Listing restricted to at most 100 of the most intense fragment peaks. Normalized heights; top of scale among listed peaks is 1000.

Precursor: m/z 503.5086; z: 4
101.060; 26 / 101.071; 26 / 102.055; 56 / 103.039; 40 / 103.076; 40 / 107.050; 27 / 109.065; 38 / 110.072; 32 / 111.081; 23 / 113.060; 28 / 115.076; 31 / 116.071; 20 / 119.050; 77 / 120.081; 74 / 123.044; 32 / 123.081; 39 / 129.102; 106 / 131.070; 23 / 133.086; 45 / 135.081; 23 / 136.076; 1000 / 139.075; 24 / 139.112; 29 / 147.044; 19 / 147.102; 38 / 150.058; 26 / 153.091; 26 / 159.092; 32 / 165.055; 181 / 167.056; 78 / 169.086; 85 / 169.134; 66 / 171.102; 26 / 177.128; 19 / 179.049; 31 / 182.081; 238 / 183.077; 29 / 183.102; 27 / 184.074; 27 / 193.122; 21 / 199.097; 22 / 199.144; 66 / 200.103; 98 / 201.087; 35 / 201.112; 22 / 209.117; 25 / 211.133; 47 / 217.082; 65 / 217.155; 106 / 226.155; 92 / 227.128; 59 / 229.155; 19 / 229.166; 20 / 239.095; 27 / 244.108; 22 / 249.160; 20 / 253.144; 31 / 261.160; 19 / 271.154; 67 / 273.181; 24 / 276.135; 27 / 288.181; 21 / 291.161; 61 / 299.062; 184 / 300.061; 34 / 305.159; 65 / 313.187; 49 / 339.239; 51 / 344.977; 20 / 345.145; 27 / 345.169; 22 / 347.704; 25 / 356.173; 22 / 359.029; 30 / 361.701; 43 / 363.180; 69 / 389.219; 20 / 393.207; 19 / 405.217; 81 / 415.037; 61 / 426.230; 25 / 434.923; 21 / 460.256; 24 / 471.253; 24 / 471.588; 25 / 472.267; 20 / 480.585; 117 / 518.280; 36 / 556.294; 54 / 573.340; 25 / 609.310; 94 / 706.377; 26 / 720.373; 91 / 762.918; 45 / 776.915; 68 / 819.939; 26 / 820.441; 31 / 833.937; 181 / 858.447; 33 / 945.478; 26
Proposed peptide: SDRLHISPDRVYINYY [very high, 99%]
Mods: none | Elemental formula: C91H135N25O27 | Matched intensity: 39% | Backbone bonds with an ion: 9 of 15 | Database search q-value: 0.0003 | Protein match: Macrophage migration inhibitory factor (Mif, P34884) | Protein positions: 85-100 | Organism: Mus musculus | Observed mass: 2010.005 Da | Residues whose order the peaks leave open: S1-H5, P8-R10
Ions assigned: 182.081 y1 +Y | 345.145 y2 +Y | 609.310 b5 | 305.159 b5²⁺ | 361.701 b6²⁺ +I | 405.217 b7²⁺ +S | 393.207 b10³⁺ +PDR | 426.230 b11³⁺ +V | 720.373 b12²⁺ +Y | 480.585 b12³⁺ | 776.915 b13²⁺ +I | 518.280 b13³⁺ | 833.937 b14²⁺ +N | 556.294 b14³⁺ | 110.072 imm H | 136.076 imm Y

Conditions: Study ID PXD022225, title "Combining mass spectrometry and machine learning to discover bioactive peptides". This sample is of Mus musculus origin. Sample details: material: brain; strain: C57BL/KS; genotype: Lepr db/+; health: lean control; time: age 15 weeks. Digestion: none; peptides measured without protease treatment. Fragmentation type: HCD.